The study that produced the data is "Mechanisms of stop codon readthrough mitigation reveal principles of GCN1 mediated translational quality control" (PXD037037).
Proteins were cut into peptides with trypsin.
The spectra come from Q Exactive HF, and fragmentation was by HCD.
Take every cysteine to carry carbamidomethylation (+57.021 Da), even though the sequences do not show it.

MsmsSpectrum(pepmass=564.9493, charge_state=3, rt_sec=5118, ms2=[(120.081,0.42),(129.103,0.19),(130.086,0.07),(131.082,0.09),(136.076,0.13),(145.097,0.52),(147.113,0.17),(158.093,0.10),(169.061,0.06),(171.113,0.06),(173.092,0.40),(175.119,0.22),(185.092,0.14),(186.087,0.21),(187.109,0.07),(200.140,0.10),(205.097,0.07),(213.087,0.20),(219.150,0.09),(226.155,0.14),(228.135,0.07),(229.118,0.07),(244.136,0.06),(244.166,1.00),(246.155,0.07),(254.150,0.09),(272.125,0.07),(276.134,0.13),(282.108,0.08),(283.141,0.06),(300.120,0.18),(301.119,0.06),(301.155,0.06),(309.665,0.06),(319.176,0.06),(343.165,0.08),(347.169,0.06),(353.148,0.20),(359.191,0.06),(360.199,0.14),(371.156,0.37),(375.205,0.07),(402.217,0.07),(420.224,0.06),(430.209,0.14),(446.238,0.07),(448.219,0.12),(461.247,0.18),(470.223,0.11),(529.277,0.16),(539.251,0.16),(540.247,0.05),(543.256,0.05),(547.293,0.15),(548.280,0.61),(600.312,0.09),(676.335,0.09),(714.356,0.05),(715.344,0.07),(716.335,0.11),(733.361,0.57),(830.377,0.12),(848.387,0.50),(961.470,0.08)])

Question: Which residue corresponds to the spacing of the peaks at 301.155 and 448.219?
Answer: Here the gap is 147.064, a match for phenylalanine (F) with its residue mass of 147.068.

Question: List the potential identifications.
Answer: TAAGFVANIDGQSTNAR
Assignment confidence: confident

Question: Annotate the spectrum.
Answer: 120.081 (F immonium) | 145.097 (a2) | 158.093 (y1-NH3) | 171.113 (int(VA)) | 173.092 (b2) | 175.119 (y1) | 186.087 (int(AN)) | 200.140 (int(NI-CO)) | 205.097 (int(GF)) | 228.135 (int(NI)) | 229.118 (int(ID)) | 246.155 (y2) | 276.134 (int(AGF)) | 283.141 (b4-H2O) | 301.155 (b4) | 360.199 (y3) | 375.205 (int(AGFV)) | 420.224 (a5) | 430.209 (b5-H2O) | 448.219 (b5) | 461.247 (y4) | 529.277 (b6-H2O) | 547.293 (b6) | 548.280 (y5) | 600.312 (b7-H2O) | 676.335 (y6) | 714.356 (b8-H2O) | 715.344 (b8-NH3) | 716.335 (y7-NH3) | 733.361 (y7) | 830.377 (y8-H2O) | 848.387 (y8) | 961.470 (y9)